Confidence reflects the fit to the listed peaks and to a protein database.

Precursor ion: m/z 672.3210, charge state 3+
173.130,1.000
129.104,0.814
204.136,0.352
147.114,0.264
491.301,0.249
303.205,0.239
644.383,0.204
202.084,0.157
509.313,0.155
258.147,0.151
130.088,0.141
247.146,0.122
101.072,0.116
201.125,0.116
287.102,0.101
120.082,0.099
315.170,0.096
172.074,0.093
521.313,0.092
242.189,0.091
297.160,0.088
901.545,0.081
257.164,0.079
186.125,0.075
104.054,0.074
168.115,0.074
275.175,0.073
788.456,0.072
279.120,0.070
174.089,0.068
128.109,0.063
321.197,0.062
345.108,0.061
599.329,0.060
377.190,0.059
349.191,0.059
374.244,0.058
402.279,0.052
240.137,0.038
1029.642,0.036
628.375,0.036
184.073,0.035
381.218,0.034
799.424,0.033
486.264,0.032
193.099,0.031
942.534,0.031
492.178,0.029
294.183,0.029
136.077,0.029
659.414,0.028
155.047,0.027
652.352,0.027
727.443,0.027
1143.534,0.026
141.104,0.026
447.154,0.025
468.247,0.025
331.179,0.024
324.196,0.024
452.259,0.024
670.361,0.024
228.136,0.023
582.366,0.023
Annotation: none made
Hits: no reliable match
Neutral mass: 2013.941 Da

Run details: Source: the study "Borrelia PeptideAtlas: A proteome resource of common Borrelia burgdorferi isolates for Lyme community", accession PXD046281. The biological material was derived from Borreliella burgdorferi. Sample details: strain: B31; time: stationary phase; method: Q Exactive.